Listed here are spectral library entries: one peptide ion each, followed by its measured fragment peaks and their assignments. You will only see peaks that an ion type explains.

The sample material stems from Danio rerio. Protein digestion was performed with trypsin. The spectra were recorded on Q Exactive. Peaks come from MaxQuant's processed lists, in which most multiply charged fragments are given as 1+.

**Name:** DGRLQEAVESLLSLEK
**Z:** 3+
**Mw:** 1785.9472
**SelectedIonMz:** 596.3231
mz | I(rel) | Ion
--- | --- | ---
101.071 | 3 | imm Q
102.055 | 16 | imm E
129.102 | 4 | y1-H2O
130.086 | 6 | y1-NH3
143.118 | 6 | internal AV-CO
147.113 | 13 | y1
171.112 | 4 | internal AV
173.129 | 12 | internal SL-CO
201.123 | 13 | internal SL
215.139 | 3 | internal LE-CO
229.119 | 4 | internal VE
243.134 | 4 | internal LE
258.145 | 7 | y2-H2O
276.155 | 6 | y2
285.654 | 4 | b5++
312.155 | 5 | internal ESL-H2O
329.157 | 4 | b3
330.166 | 5 | internal ESL
341.663 | 2 | b6-NH3++
376.688 | 2 | b7-H2O++
389.240 | 7 | y3
442.240 | 4 | b4
476.272 | 29 | y4
570.301 | 9 | b5
589.354 | 25 | y5
671.342 | 7 | a6
699.343 | 49 | b6
702.438 | 11 | y6
742.385 | 5 | a7
770.378 | 100 | b7
789.470 | 36 | y7
841.451 | 8 | a8
869.446 | 15 | b8
918.513 | 46 | y8
998.487 | 5 | b9
1017.578 | 10 | y9
ID confidence: confident

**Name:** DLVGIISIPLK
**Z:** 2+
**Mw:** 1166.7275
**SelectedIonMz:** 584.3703
mz | I(rel) | Ion
--- | --- | ---
129.102 | 9 | y1-H2O
130.086 | 6 | y1-NH3
143.118 | 4 | internal GI-CO
147.113 | 16 | y1
157.097 | 2 | internal VG
171.113 | 4 | internal GI
183.149 | 7 | internal IP-CO
185.165 | 2 | internal LV-CO
199.180 | 3 | internal II-CO
201.123 | 100 | a2
211.144 | 9 | internal IP
213.160 | 1 | internal LV
227.176 | 2 | internal II
229.118 | 66 | b2
242.186 | 2 | y2-H2O
260.196 | 5 | y2
270.181 | 5 | y5-H2O++
284.197 | 3 | internal GII
298.175 | 6 | internal SIP
328.186 | 8 | b3
339.240 | 2 | y3-H2O
357.249 | 83 | y3
367.195 | 1 | b4-H2O
371.228 | 7 | internal GIIS
385.206 | 15 | b4
470.331 | 5 | y4
498.291 | 2 | b5
557.365 | 17 | y5
670.449 | 31 | y6
783.532 | 7 | y7
840.554 | 47 | y8
939.621 | 13 | y9
ID confidence: confident

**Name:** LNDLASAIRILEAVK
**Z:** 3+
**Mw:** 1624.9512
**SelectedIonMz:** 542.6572
mz | I(rel) | Ion
--- | --- | ---
102.055 | 7 | imm E
112.087 | 5 | imm R-NH3
129.102 | 25 | y1-H2O
130.086 | 25 | y1-NH3
147.113 | 61 | y1
200.139 | 4 | a2
201.123 | 19 | internal DL-CO
211.107 | 18 | b2-NH3
228.135 | 25 | b2
229.118 | 11 | internal DL
230.077 | 14 | internal ND
246.181 | 11 | y2
300.154 | 6 | internal DLA
317.219 | 14 | y3
326.135 | 12 | b3-NH3
343.160 | 22 | b3
525.311 | 12 | b10-H2O++
1099.678 | 32 | y10
1170.717 | 100 | y11
1283.800 | 35 | y12
1398.829 | 71 | y13
1495.842 | 17 | y14-NH3
1512.865 | 67 | y14
ID confidence: confident

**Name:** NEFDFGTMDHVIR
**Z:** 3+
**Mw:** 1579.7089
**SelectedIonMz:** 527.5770
mz | I(rel) | Ion
--- | --- | ---
102.055 | 16 | imm E
104.053 | 4 | imm M
110.071 | 10 | imm H
120.081 | 100 | imm F
159.077 | 3 | internal GT
175.119 | 17 | y1
205.099 | 4 | internal FG
216.098 | 25 | a2
226.082 | 12 | b2-H2O
235.107 | 29 | internal FD-CO
244.093 | 17 | b2
263.103 | 18 | internal FD
288.203 | 12 | y2
385.704 | 3 | y6++
387.272 | 9 | y3
391.163 | 3 | b3
427.221 | 3 | y7-H2O++
455.730 | 5 | y8-H2O++
524.329 | 33 | y4
639.356 | 19 | y5
770.395 | 18 | y6
871.443 | 23 | y7
928.466 | 56 | y8
1057.521 | 7 | y9-H2O
1075.535 | 29 | y9
1172.546 | 5 | y10-H2O
1190.557 | 18 | y10
ID confidence: confident